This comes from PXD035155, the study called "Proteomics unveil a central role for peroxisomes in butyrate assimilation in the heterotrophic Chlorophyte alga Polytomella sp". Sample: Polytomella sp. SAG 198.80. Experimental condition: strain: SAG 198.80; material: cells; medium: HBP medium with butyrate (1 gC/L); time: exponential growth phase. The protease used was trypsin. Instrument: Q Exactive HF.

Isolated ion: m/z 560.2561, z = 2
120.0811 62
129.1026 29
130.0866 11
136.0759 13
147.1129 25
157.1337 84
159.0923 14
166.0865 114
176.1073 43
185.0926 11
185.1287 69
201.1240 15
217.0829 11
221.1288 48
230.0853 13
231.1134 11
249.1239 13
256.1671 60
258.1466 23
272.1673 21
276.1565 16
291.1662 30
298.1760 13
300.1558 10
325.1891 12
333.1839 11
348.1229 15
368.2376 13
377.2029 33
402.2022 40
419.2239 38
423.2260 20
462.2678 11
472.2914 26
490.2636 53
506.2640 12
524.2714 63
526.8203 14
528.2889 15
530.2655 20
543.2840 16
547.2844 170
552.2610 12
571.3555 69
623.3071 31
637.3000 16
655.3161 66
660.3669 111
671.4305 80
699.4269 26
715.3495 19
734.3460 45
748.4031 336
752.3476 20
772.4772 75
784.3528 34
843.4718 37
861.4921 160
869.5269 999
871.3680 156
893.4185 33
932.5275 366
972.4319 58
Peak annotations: y1 +K = 147.1129 | y2 +E = 276.1565 | y3 +T = 377.2029 | y4 +F = 524.2714 | y5 +M = 655.3161 | y6 +E = 784.3528 | y8 +TS = 972.4319 | b2 +FT = 249.1239 | y1-H2O = 129.1026 | y1-NH3 = 130.0866 | y2-H2O = 258.1466 | y4-H2O = 506.2640 | y5-H2O = 637.3000 | b2-H2O = 231.1134 | a2 = 221.1288 | Imm-F = 120.0811
Peptide call: FTSEMFTEK
Certainty: strong, 90%
Close rivals: none found
PTMs: none | Formula: C50H74N10O17S | Precursor mass error: +2.0 ppm | Explained intensity: 13% | Bond coverage: 8 of 8 | Protein: Clp R domain-containing protein (PPAR00522_LOCUS20450, A0A7S0YRK3) | Residues: 102-110 | Observed mass: 1118.498 Da | Residues whose order the peaks leave open: none